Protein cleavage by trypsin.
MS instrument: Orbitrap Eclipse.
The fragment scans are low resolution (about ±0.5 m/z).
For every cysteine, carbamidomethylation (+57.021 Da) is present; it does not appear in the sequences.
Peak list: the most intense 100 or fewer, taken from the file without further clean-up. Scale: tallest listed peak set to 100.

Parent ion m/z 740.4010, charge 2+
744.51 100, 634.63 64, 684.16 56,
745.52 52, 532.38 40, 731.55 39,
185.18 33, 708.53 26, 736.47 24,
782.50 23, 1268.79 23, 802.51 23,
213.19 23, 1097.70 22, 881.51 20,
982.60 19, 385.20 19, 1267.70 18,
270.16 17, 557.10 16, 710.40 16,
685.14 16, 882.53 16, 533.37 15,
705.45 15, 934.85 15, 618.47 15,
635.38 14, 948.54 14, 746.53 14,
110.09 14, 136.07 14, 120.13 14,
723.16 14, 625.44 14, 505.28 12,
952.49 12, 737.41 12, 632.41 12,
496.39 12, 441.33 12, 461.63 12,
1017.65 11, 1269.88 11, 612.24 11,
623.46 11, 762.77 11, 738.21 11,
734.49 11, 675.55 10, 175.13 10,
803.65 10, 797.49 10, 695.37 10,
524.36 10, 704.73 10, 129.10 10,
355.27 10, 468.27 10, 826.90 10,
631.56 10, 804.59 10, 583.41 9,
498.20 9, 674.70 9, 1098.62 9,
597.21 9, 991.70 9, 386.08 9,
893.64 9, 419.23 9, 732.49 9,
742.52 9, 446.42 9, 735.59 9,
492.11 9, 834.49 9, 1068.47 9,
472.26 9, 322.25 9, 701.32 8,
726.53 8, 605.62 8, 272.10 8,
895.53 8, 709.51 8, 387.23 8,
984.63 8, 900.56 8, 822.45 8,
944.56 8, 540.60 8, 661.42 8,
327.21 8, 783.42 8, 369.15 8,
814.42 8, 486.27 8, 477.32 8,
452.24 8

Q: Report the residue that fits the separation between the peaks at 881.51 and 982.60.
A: The match is threonine (T): gap 101.09, residue mass 101.05.

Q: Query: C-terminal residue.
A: Leucine or isoleucine (L/I).

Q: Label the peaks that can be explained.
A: 385.20 [y3 +PRL], 532.38 [y4 +F], 744.51 [y6 +PD], 881.51 [y7 +H], 441.33 [y7²⁺], 982.60 [y8 +T], 1097.70 [y9 +D], 1267.70 [y11 +GL], 634.63 [y11²⁺], 684.16 [y12²⁺ +V], 213.19 [b2 +LV], 270.16 [b3 +G], 498.20 [b5 +LD], 736.47 [b7 +TH], 369.15 [b7²⁺], 948.54 [b9 +PD], 185.18 [a2], 355.27 [a4], 731.55 [p-H2O²⁺], 110.09 [imm H], 120.13 [imm F], 533.37 [y4 isotope], 737.41 [b7 isotope], 745.52 [y6 isotope], 1098.62 [y9 isotope]

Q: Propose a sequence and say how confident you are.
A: LVGLDTHPDFPRL
Assignment confidence: 99%